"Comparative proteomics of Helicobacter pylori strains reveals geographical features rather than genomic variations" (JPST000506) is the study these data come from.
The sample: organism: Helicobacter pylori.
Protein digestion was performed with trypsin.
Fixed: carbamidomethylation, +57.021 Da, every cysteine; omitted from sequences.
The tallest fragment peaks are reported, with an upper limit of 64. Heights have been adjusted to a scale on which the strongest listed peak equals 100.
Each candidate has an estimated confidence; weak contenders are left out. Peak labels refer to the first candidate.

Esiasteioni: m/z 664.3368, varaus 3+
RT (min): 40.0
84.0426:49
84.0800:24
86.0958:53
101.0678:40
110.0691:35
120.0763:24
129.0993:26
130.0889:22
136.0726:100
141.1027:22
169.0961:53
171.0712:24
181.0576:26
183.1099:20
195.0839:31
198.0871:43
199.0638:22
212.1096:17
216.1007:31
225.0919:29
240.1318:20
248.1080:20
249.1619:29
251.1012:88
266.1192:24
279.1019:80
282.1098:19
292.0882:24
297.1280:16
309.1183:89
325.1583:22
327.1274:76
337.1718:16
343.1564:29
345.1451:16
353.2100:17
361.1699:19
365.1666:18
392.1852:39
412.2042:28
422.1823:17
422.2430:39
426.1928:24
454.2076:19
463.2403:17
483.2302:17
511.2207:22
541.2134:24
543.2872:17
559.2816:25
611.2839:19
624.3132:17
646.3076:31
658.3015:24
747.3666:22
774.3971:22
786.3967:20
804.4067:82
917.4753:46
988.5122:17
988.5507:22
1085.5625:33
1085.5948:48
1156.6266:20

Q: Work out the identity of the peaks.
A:
183.11 y(3)(2+)
422.24 y(4)
559.28 y(5)
646.31 y(6)
747.37 y(7)
804.41 y(8)
917.48 y(9)
988.51 y(10)
1085.56 y(11)
543.29 y(11)(2+)
1156.63 y(12)
774.40 y(15)(2+)
345.15 b(3)
129.10 y(1)-H2O
130.09 y(1)-NH3
786.40 y(8)-H2O
199.06 b(2)-H2O
327.13 b(3)-H2O
426.19 b(4)-H2O
541.21 b(5)-H2O
658.30 precursor-H2O(3+)
240.13 internal-APA
266.12 internal-HGA
343.16 internal-QVD
353.21 internal-LAPA
84.04 imm. E-H2O
84.08 imm. K-NH3
86.10 imm. L/I
101.07 imm. Q
110.07 imm. H
136.07 imm. Y

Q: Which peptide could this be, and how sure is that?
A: ESQVDYLAPAIGTSHGAFK
Match probability: 99%